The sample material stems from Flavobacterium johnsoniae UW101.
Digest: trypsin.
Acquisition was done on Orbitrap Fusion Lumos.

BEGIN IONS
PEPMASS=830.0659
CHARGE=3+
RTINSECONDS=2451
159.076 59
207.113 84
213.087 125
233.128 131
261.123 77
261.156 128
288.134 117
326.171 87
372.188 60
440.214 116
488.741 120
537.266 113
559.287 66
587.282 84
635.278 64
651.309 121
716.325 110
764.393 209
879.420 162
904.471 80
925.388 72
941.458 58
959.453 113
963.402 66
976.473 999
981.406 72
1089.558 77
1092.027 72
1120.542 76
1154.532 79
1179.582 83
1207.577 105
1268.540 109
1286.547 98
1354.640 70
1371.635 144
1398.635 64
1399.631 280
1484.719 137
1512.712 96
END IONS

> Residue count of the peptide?
Length: 21 residues.

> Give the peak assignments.
159.076 = b2; 213.087 = PD internal; 233.128 = PY-CO internal; 261.123 = PY internal; 261.156 = y2; 288.134 = b3-H2O; 326.171 = IPD internal; 372.188 = y3-H2O; 440.214 = y7++; 488.741 = y8++; 537.266 = y4; 587.282 = PDLNF internal; 651.309 = y5; 716.325 = PDLNFE internal; 764.393 = y6; 879.420 = y7; 925.388 = b8; 959.453 = y8-NH3; 976.473 = y8; 1089.558 = y9; 1092.027 = y18++; 1268.540 = b11-H2O; 1286.547 = b11; 1371.635 = a12; 1399.631 = b12; 1484.719 = a13; 1512.712 = b13

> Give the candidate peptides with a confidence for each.
ASFSTDC[Carbamidomethyl]RPYTLIPDLNFENK
P(correct): 0.99

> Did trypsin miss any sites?
None.

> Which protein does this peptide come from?
Secretion system C-terminal sorting domain-containing protein (Fjoh_1188, A5FKP5), residues 744 to 764.

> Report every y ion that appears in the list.
y2, y4, y5, y6, y7, y8, y9 and y18.